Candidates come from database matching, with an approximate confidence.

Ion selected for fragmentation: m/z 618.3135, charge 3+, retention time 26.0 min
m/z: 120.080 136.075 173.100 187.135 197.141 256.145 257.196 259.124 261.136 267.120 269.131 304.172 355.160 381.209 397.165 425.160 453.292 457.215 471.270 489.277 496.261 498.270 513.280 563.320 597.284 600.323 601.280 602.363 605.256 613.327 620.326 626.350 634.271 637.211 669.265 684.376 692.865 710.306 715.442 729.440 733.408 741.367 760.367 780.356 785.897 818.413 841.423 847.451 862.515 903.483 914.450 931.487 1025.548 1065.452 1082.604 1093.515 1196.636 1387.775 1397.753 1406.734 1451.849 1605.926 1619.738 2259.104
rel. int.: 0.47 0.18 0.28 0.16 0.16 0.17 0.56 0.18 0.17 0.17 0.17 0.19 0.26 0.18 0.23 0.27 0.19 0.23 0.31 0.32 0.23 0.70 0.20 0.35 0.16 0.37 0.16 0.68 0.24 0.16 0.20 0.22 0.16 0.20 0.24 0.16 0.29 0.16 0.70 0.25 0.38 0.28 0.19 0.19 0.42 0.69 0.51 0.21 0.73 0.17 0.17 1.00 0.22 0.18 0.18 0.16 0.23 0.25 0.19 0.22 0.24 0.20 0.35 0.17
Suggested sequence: GPQWGMNGYFLIERGK (99%)
Chemical formula: C85H125N23O22S; Mass error: +5.2 ppm; Intensity explained: 28%; Backbone bonds with an ion: 8 of 15; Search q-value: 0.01; Protein's organism: Homo sapiens; Observed mass: 1851.919 Da; Stretches of unproven order: G1-Q3, G5-M6, G8-Y9, E13-K16
What each peak is:
862.515	y7
715.442	y6
602.363	y5
841.423	y14-NH3 2+
120.080	imm. F
785.897	y13 2+
489.277	y4
471.270	y4-H2O
692.865	y12 2+
1196.636	y10
1082.604	y9
136.075	imm. Y

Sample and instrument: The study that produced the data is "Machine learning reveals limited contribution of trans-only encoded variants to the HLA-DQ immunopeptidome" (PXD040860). Biological source: Homo sapiens. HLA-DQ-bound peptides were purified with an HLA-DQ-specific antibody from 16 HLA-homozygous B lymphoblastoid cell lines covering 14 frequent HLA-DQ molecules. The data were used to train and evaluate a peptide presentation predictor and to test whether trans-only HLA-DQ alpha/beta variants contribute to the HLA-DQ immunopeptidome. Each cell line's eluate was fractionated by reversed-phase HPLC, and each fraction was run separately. Sample details: run type: fraction series; strain: IHW09013; material: HLA-homozygous B lymphoblastoid cells; medium: RPMI with 15% fetal bovine serum and sodium pyruvate; extract: HLA-DQ-bound peptides (SPVL3 antibody affinity eluate); fraction: RP-HPLC fraction 23. The peptides were not produced by a protease digestion step. The data come from TripleTOF 5600.